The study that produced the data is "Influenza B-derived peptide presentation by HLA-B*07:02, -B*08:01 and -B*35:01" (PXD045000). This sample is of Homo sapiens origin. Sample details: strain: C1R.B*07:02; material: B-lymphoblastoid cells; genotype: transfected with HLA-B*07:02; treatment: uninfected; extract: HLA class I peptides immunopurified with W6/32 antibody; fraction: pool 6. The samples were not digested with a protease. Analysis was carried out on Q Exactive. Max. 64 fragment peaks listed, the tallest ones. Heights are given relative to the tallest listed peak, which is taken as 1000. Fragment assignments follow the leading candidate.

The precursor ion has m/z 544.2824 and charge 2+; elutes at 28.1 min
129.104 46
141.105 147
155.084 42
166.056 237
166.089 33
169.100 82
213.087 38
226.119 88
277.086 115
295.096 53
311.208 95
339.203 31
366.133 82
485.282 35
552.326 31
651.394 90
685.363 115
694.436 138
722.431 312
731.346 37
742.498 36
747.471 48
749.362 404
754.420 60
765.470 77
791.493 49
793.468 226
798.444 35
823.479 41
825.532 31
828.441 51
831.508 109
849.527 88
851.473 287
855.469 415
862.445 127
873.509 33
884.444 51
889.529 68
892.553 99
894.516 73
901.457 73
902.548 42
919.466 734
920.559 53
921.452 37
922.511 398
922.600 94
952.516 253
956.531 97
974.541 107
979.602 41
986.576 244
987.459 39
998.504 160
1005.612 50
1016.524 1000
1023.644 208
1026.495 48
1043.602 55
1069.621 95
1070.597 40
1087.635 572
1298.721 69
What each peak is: 295.096 -> y(2)+ +EM(+15.99), 366.133 -> y(3)+ +A, 749.362 -> y(7)+, 862.445 -> y(8)+ +I, 919.466 -> y(9)+ +G, 1016.524 -> y(10)+ +P, 169.100 -> b(2)+ +AP, 226.119 -> b(3)+ +G, 339.203 -> b(4)+ +I, 552.326 -> b(6)+ +GR, 722.431 -> b(8)+ +AV, 793.468 -> b(9)+ +A, 922.511 -> b(10)+ +E, 277.086 -> y(2)-H2O+, 685.363 -> y(7)-CH4SO+, 731.346 -> y(7)-H2O+, 798.444 -> y(8)-CH4SO+, 855.469 -> y(9)-CH4SO+, 901.457 -> y(9)-H2O+, 952.516 -> y(10)-CH4SO+, 998.504 -> y(10)-H2O+, 141.105 -> a(2)+, 311.208 -> a(4)+, 694.436 -> a(8)+, 765.470 -> a(9)+, 894.516 -> a(10)+
Peptide candidates:
* APGIGRAVAEM(+15.99), high, 98%
Mods: oxidation on M11
Calculated monoisotopic mass: 1086.5492 Da
Precursor error: +1.0 ppm
Explained intensity: 60%
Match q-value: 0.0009
From protein: FAD-dependent oxidoreductase domain-containing protein 1 (FOXRED1, Q96CU9)
Protein positions: 445-455
Order taken from the database: G5-R6, A7-V8